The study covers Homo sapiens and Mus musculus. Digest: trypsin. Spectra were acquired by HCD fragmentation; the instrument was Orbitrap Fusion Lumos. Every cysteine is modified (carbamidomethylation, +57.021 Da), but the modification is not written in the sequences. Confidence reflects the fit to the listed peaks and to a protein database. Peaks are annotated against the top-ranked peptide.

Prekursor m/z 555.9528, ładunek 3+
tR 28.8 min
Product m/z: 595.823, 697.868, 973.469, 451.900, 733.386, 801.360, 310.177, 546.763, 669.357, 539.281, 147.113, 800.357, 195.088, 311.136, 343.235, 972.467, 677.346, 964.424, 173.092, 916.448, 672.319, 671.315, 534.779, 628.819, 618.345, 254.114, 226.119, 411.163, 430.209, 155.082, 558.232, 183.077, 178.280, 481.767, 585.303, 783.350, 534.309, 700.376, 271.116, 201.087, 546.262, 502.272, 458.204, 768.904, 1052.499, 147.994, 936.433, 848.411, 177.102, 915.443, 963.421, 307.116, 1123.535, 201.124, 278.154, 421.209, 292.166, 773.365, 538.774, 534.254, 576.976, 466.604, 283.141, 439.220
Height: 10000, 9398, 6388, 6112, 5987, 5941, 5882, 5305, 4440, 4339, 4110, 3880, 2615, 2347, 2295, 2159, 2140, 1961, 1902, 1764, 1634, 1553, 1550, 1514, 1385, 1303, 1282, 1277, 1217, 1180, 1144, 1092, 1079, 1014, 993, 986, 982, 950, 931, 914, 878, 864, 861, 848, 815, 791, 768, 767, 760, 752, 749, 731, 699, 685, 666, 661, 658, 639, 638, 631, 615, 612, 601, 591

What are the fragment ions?
147.113: y1, 173.092: a2, 183.077: b2-H2O, 201.087: b2, 254.114: b3-H2O, 311.136: b4-H2O, 343.235: y3, 458.204: b5-H2O, 481.767: y9++, 539.281: y10++, 595.823: y11++, 618.345: y6, 669.357: y12++, 697.868: y13++, 733.386: y14++, 768.904: y15++

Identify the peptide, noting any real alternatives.
EAAGFLDRSTSSTPVK
Probability correct: 99%

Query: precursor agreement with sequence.
Calculation gives m/z 555.9529, hence an error of -0.2 ppm.